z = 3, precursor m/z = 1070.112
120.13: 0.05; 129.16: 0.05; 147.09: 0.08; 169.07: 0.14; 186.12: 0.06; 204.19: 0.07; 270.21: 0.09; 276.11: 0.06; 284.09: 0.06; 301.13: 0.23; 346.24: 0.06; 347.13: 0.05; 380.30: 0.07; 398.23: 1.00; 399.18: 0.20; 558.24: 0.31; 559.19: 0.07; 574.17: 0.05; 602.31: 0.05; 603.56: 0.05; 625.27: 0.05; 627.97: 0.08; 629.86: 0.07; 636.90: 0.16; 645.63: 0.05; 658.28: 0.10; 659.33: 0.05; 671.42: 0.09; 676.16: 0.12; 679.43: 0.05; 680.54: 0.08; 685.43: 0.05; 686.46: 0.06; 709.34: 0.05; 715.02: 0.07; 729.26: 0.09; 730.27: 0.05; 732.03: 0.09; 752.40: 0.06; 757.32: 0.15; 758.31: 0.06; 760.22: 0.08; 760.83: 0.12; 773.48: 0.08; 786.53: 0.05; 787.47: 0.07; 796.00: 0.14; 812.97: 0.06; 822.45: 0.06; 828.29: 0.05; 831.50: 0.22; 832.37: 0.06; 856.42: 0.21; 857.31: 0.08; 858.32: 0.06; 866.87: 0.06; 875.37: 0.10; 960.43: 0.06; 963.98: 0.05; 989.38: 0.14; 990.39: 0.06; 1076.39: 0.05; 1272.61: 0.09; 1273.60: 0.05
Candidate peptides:
- FGPSC[+57.0215]AHVC[+57.0215]TC[+57.0215]GQGAAC[+57.0215]DPVSGTC[+57.0215]IC[+57.0215]PPGK (confident, 99%)
Mods: carbamidomethylation on C5, carbamidomethylation on C9, carbamidomethylation on C11, carbamidomethylation on C17, carbamidomethylation on C24 and carbamidomethylation on C26; Molecular formula: C129H202N40O44S6; Monoisotopic mass: 3207.3123 Da; Explained intensity: 61%; Protein match: Multiple epidermal growth factor-like domains protein 6 (Megf6, Q80V70); Taxon: Mus musculus
Matched peaks: y(1)-H2O 129.16, y(1) 147.09, y(2)-H2O 186.12, y(2) 204.19, y(3) 301.13, y(4)-H2O 380.30, y(4) 398.23, y(4) iso1 399.18, y(5) 558.24, b(6)-H2O 602.31, y(12)++ 636.90, y(6) 671.42, a(7) 729.26, b(13)++ 732.03, b(7) 757.32, b(7) iso1 758.31, b(14)++ 760.22, b(15)++ 796.00, b(16)-H2O++ 822.45, b(16)++ or y(7) 831.50, b(8) 856.42, b(8) iso1 857.31, y(9) 989.38, y(9) iso1 990.39, y(10) 1076.39, y(12) 1272.61, y(12) iso1 1273.60

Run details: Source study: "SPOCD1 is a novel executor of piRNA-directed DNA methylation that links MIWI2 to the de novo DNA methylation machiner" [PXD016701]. This one is from Mus musculus. The study asks how the piRNA-guided protein MIWI2 directs de novo DNA methylation of young transposable elements in male foetal germ cells. Anti-HA affinity purifications from foetal testes of mice carrying HA-tagged SPOCD1 were compared with the same purification from wild-type testes to find SPOCD1-associated proteins, with lysates treated with benzonase. Conditions of this sample: material: foetal testis; time: embryonic day 16.5; genotype: Spocd1 HA-tagged (Spocd1HA/+); treatment: benzonase; extract: anti-HA immunoprecipitation. Digestion enzyme: trypsin. Precursors were fragmented using HCD; instrument: Orbitrap Fusion Lumos. Fragments were measured at unit resolution, so match them within 0.5 m/z.